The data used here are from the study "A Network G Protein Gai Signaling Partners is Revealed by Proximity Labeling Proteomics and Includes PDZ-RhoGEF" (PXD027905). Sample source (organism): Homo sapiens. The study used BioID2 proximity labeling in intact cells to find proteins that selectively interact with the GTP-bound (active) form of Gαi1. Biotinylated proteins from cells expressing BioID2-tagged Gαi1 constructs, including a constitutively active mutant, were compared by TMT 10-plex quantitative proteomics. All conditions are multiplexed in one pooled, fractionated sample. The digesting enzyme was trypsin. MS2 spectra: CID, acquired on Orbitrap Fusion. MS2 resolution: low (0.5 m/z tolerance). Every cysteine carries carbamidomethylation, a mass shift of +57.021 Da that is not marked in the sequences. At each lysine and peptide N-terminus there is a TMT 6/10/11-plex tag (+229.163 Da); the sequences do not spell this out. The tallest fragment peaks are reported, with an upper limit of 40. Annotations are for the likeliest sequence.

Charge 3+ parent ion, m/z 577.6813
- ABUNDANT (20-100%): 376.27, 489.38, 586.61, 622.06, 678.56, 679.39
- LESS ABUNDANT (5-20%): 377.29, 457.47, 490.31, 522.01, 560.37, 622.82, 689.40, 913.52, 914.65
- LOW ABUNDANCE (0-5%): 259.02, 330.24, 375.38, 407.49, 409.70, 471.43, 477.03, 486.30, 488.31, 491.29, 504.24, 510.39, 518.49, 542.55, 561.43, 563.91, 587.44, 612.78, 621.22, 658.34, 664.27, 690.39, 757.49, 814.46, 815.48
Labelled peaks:
* 622.06 = b10++
* 678.56 = b11++
* 376.27 = y1
* 489.38 = y2
* 586.61 = b9++
* 377.29 = y1 M+1
* 560.37 = y3
* 490.31 = y2 M+1
* 522.01 = b8++
* 913.52 = b7
* 457.47 = b7++
* 914.65 = b7 M+1
* 689.40 = y4
* 757.49 = b5
* 814.46 = b6
* 561.43 = y3 M+1
* 471.43 = y2-H2O
* 409.70 = y5++
* 815.48 = b6 M+1
* 690.39 = y4 M+1
* 658.34 = b4
Interpretation: SILDVGVEEAIK
Confidence in the match: almost certain
Also possible: nothing close
Modifications: only the fixed ones | Molecular formula: C72[13C]8H137N15[15N]2O24 | Monoisotopic mass: 1730.0231 Da | Error: -0.6 ppm | Matched intensity: 86% | Backbone bonds with an ion: 8 of 11 | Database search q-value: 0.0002 | Neutral mass: 1730.022 Da | Stretches of unproven order: S1-D4